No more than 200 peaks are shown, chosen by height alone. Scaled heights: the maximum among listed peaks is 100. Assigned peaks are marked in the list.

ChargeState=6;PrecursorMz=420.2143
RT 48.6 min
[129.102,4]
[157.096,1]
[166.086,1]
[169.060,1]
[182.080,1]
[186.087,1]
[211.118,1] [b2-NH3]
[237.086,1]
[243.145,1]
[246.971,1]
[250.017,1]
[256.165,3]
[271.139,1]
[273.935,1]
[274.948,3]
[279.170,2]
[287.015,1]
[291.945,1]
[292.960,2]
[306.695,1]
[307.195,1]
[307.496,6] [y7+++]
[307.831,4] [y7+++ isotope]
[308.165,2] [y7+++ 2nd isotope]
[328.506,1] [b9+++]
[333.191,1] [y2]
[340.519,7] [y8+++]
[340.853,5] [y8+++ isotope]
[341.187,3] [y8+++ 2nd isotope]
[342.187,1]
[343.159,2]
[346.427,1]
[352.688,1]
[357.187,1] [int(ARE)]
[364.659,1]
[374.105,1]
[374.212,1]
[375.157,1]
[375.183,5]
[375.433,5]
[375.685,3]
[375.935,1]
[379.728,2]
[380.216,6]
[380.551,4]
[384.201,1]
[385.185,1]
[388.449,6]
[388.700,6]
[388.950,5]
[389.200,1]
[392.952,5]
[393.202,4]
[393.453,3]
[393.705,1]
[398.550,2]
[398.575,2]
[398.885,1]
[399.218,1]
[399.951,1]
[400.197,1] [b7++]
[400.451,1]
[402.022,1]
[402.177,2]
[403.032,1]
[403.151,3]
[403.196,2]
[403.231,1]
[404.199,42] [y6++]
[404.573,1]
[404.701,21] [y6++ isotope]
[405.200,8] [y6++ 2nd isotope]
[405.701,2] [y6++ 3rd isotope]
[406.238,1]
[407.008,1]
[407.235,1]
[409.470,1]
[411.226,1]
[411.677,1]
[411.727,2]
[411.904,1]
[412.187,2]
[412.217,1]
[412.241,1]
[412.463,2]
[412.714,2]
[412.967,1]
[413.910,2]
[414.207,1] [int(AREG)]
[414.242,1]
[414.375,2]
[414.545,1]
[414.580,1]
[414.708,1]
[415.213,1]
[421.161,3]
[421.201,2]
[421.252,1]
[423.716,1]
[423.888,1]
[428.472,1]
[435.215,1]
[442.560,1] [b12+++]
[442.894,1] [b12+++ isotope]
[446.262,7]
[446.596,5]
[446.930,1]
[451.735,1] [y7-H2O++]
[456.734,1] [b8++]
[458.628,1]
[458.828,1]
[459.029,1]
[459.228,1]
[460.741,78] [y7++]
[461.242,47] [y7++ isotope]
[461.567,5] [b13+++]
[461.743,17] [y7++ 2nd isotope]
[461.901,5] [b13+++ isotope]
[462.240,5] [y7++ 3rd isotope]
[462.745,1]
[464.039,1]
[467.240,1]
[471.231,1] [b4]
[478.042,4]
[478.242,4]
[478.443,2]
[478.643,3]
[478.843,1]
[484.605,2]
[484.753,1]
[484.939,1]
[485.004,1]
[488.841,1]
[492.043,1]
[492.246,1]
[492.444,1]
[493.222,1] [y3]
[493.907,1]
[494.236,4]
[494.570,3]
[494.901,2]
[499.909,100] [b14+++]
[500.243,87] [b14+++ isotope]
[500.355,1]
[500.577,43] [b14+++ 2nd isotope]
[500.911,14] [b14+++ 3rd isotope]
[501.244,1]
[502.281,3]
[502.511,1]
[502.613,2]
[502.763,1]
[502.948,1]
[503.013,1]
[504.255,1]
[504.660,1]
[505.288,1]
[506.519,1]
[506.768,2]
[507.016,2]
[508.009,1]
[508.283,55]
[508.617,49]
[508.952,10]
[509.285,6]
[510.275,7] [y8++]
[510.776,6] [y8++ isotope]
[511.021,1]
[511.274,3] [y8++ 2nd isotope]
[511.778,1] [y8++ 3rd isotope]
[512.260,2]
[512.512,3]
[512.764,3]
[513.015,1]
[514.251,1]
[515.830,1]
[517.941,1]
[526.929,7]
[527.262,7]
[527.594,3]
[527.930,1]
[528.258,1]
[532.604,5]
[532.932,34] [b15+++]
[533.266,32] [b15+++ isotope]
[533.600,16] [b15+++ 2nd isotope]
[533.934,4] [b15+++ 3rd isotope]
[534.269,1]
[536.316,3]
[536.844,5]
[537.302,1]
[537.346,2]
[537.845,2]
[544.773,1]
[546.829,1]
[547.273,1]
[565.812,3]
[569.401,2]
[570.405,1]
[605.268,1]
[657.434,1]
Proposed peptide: ARNEGRDLAREGGDVIRSAC[+57.0215]KW
Reliability: 90%
Mods: carbamidomethylation on C20
Calculated monoisotopic mass: 2515.2462 Da
Mass error: -1.6 ppm
Intensity explained: 62%
Protein's organism: Chlamydomonas reinhardtii
Cleavage: one end was not made by the enzyme
Stretches of unproven order: A1-E4, G5-D7, R10-G12, R17-A19, K21-W22

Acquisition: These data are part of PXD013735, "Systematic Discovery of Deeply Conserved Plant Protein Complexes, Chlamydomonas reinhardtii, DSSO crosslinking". Sample from Chlamydomonas reinhardtii. The sample: run type: fraction series; strain: UTEX 90; material: whole-cell native extract; treatment: DSSO crosslinking (0.5 mM, 1 hour); extract: size exclusion chromatography fraction of native extract; fraction: SEC fraction 19. Protease used: chymotrypsin. For these measurements the instrument was Orbitrap Fusion Lumos and fragmentation was done by CID.